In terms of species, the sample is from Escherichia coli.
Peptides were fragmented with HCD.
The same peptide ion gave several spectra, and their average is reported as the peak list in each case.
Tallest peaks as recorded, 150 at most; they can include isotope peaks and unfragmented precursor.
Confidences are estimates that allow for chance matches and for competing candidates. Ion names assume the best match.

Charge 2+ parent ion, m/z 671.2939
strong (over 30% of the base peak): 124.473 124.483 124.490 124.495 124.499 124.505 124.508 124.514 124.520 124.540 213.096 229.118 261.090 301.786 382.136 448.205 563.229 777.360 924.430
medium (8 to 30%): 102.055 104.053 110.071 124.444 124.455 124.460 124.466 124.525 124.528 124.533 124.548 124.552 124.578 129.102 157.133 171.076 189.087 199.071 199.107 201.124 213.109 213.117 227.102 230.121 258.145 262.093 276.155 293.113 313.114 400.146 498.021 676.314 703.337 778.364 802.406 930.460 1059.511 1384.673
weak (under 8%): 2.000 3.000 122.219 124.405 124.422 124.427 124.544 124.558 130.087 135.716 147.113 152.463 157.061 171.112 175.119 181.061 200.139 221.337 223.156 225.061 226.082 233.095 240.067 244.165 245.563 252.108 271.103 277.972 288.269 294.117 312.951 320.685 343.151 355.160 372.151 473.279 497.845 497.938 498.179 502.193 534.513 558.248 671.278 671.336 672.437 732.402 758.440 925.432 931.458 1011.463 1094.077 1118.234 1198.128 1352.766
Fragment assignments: 147.113 [y1 +K] | 276.155 [y2 +E] | 448.205 [y4 +GD] | 563.229 [y5 +D] | 676.314 [y6 +L] | 777.360 [y7 +T] | 924.430 [y8 +F] | 1011.463 [y9 +S] | 129.102 [y1-H2O] | 130.087 [y1-NH3] | 258.145 [y2-H2O] | 199.071 [b2-H2O] | 313.114 [b3-H2O] | 400.146 [b4-H2O] | 102.055 [a1] | 189.087 [a2] | 778.364 [y7 iso1] | 925.432 [y8 iso1]
Top candidate: ESNSFTLDGDEK 99%
Modified residues: none; Chemical formula: C55H84N14O25; Bond coverage: 8 of 11; Residues the ladder does not order: E1-N3, G9-D10